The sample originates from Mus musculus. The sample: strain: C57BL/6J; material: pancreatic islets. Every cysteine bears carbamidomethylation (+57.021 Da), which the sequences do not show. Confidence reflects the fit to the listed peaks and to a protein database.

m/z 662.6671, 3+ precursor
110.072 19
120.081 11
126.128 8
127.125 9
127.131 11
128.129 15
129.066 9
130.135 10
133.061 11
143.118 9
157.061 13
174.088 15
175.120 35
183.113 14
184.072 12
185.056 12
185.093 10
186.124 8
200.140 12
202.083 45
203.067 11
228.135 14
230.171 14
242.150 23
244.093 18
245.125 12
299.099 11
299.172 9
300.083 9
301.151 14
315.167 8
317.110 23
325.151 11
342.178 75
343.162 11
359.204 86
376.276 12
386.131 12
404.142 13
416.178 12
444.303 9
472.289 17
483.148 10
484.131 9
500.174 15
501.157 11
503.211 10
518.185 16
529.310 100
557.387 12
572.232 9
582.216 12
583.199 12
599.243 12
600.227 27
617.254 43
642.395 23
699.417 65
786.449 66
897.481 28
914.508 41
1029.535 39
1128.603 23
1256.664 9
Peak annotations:
175.12 y1 +R
359.20 y3 +PS
472.29 y4 +L
529.31 y5 +G
642.40 y6 +L
699.42 y7 +G
786.45 y8 +S
914.51 y9 +Q
1029.54 y10 +D
1128.60 y11 +V
1256.66 y12 +Q
203.07 b2 +N(deam)S
317.11 b3 +N
404.14 b4 +S
518.19 b5 +N
617.25 b6 +V
245.13 y2-NH3
342.18 y3-NH3
228.14 y4-NH3++
897.48 y9-NH3
185.06 b2-H2O
299.10 b3-H2O
300.08 b3-NH3
386.13 b4-H2O
500.17 b5-H2O
501.16 b5-NH3
599.24 b6-H2O
600.23 b6-NH3
174.09 int. SN-CO
184.07 int. SN-H2O
185.09 int. PS
202.08 int. SN
242.15 int. IQ
244.09 int. DQ
301.15 int. SNV
315.17 int. SGLG
343.16 int. QVD
Putative IDs:
* N(deam)SNSNVIQVDQSGLGLPSR (55%)
* NSN(deam)SNVIQVDQSGLGLPSR (40%)
Species: Mus musculus